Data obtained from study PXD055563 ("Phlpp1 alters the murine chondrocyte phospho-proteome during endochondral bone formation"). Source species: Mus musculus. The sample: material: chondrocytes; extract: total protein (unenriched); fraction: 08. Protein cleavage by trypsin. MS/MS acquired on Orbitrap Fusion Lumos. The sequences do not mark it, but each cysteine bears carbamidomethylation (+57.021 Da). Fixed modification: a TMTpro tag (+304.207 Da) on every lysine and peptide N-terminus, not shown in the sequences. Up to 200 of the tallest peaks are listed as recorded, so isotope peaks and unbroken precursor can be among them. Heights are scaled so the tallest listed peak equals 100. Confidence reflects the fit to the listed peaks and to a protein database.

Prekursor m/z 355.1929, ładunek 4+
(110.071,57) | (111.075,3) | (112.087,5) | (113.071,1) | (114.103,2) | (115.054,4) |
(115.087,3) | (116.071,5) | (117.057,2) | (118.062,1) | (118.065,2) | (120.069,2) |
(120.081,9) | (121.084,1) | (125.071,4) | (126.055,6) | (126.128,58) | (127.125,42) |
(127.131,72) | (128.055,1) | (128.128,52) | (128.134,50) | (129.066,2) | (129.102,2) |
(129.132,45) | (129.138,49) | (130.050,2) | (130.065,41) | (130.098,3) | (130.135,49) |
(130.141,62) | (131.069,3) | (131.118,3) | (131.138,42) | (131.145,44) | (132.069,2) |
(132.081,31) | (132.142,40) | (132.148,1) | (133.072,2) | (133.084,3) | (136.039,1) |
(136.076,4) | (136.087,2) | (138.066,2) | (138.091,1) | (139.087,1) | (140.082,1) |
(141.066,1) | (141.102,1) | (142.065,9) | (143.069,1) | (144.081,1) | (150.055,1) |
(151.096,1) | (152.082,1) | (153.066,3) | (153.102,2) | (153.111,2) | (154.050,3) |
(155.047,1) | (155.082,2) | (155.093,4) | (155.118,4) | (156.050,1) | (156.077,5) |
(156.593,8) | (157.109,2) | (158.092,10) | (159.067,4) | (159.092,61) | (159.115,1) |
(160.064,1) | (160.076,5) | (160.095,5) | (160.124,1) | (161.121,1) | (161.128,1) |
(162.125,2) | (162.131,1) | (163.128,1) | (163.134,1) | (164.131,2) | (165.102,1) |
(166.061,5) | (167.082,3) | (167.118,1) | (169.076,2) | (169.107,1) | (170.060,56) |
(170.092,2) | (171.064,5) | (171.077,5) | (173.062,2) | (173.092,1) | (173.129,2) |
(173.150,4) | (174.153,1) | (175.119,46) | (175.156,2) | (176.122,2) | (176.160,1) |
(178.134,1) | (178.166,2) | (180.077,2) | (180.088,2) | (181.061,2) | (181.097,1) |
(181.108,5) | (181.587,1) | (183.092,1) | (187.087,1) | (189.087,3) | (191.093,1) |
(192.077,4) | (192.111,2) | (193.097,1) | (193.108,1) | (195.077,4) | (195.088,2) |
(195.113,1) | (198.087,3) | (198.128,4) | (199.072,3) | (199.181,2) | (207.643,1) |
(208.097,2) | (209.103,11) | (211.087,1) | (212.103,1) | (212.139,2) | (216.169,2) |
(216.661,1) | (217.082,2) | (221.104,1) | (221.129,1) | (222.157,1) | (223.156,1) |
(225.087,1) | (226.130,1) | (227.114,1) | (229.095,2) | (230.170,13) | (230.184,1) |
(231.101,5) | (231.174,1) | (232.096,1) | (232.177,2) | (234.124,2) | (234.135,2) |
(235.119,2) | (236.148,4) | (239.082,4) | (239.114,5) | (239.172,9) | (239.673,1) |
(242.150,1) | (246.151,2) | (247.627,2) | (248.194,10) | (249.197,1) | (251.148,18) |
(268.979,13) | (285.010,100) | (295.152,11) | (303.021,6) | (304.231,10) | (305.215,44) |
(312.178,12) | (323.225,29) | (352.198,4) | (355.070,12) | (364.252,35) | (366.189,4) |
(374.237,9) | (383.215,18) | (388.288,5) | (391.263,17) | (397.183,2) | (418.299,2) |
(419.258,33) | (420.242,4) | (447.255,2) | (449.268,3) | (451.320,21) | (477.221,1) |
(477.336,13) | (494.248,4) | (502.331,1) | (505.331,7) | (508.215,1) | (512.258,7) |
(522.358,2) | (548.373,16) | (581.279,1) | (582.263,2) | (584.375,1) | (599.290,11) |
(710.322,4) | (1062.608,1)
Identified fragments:
mz,ion
175.119,y1 +R
312.178,y2 +H
156.593,y2^2
383.215,y3 +A
192.111,y3^2
512.258,y4 +E
599.290,y5 +S
157.109,y1-H2O
158.092,y1-NH3
295.152,y2-NH3
366.189,y3-NH3
494.248,y4-H2O
247.627,y4-H2O^2
581.279,y5-H2O
582.263,y5-NH3
710.322,y6-NH3
110.071,imm. H
112.087,imm. R-NH3
159.092,imm. W
305.215,whole tag
126.128,tag reporter
127.125,tag reporter
127.131,tag reporter
128.128,tag reporter
128.134,tag reporter
129.132,tag reporter
129.138,tag reporter
130.135,tag reporter
130.141,tag reporter
131.138,tag reporter
131.145,tag reporter
132.142,tag reporter
132.148,tag reporter
111.075,imm. H isotope
176.122,y1 isotope
Match: WSLQSEAHR - confident
Mods: only the fixed ones; Chemical formula: C56[13C]7H97N17[15N]2O18; Mass error: -0.7 ppm; Matched intensity: 53%; Protein: Fascin (Fscn1, Q61553); Residues: 101-109